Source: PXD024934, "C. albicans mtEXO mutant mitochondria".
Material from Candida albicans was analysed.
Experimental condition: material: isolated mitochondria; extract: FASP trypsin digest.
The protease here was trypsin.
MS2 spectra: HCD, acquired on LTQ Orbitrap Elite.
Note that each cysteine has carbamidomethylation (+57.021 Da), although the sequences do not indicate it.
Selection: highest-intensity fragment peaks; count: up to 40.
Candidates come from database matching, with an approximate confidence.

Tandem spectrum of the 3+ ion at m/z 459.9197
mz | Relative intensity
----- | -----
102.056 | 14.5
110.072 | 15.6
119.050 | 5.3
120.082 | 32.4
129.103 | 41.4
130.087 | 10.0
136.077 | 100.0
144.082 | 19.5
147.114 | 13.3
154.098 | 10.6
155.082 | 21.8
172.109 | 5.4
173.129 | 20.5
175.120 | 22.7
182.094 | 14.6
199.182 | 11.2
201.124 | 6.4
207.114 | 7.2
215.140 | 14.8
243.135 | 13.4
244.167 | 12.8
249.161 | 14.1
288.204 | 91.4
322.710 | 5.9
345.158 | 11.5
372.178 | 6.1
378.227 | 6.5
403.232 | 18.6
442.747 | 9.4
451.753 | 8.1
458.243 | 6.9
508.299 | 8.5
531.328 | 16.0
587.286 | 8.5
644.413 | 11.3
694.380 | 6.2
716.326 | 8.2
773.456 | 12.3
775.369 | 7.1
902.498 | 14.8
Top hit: QAYLEELKDIR (confidence 0.99)
Mods: none
Formula: C61H100N16O20
Monoisotopic mass: 1376.7300 Da
Precursor mass error: +5.3 ppm
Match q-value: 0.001
Protein match: Cytochrome c oxidase subunit 6, mitochondrial (COX6, A0A1D8PH08)
Location: 123-133
Observed mass: 1376.737 Da
Termini: one end was not made by the enzyme
Labelled peaks:
| m/z | ion |
|---|---|
| 102.056 | E immonium |
| 136.077 | Y immonium |
| 172.109 | a2 |
| 175.120 | y1 |
| 182.094 | b2-H2O |
| 215.140 | internal LE-CO |
| 243.135 | internal LE |
| 288.204 | y2 |
| 322.710 | y5++ |
| 345.158 | b3-H2O |
| 372.178 | internal LEE |
| 378.227 | y6-H2O++ |
| 403.232 | y3 |
| 442.747 | y7-H2O++ |
| 451.753 | y7++ |
| 458.243 | b4-H2O |
| 508.299 | y8++ |
| 531.328 | y4 |
| 587.286 | b5-H2O |
| 644.413 | y5 |
| 716.326 | b6-H2O |
| 773.456 | y6 |
| 902.498 | y7 |